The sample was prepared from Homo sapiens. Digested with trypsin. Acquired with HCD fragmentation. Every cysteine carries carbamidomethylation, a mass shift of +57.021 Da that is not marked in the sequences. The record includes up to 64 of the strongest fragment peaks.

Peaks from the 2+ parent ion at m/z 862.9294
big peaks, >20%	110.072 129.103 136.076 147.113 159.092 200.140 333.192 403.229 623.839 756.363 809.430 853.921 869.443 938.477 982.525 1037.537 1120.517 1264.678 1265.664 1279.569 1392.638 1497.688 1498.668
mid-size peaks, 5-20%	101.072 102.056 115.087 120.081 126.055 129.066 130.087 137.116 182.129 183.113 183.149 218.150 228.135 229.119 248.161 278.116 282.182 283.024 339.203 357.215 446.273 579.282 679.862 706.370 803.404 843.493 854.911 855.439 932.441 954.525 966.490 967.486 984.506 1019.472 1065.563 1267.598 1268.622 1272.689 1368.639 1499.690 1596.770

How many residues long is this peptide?
Number of residues: 14.

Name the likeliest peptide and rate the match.
KVETFTSENNELWK, probability 0.99

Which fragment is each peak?
102.056: E immonium; 120.081: F immonium; 129.103: y1-18; 130.087: y1-17; 147.113: y1; 159.092: W immonium; 333.192: y2; 339.203: b3-18; 357.215: b3; 446.273: y3; 706.370: b6; 803.404: y6; 853.921: p-18^2; 932.441: y7; 1019.472: y8; 1120.517: y9; 1267.598: y10; 1279.569: b11; 1368.639: y11; 1392.638: b12; 1497.688: y12; 1596.770: y13

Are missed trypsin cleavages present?
1 left uncut: after K1.

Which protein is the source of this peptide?
Cyclic AMP-responsive element-binding protein 3-like protein 1 (CREB3L1, Q96BA8), residues 321 to 334.

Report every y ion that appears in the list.
y1, y2, y3, y6, y7, y8, y9, y10, y11, y12 and y13.